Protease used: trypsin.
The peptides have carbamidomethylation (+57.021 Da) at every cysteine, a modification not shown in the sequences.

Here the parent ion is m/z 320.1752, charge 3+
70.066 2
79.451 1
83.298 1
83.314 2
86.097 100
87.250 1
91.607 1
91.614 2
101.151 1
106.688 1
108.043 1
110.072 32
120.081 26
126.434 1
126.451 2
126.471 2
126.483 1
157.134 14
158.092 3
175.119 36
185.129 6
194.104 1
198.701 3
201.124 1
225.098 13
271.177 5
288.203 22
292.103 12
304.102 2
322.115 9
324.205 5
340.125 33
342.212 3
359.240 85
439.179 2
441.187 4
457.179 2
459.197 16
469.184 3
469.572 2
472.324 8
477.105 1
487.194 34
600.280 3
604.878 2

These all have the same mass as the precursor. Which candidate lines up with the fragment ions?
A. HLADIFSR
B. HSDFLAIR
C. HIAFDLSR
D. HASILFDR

B fits best. Matched b and y ion counts: 1 for A, 8 for B, 1 for C and 1 for D.

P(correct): 99%
Peak assignments:
- L/I immonium, 86.10
- H immonium, 110.07
- F immonium, 120.08
- internal-LA-CO, 157.13
- y1-NH3, 158.09
- y1, 175.12
- internal-LA, 185.13
- b2, 225.10
- y2-NH3, 271.18
- y2, 288.20
- b3-H2O, 322.12
- b3, 340.13
- y3-NH3, 342.21
- y3, 359.24
- a4, 459.20
- b4-H2O, 469.18
- y4, 472.32
- b4, 487.19
- b5, 600.28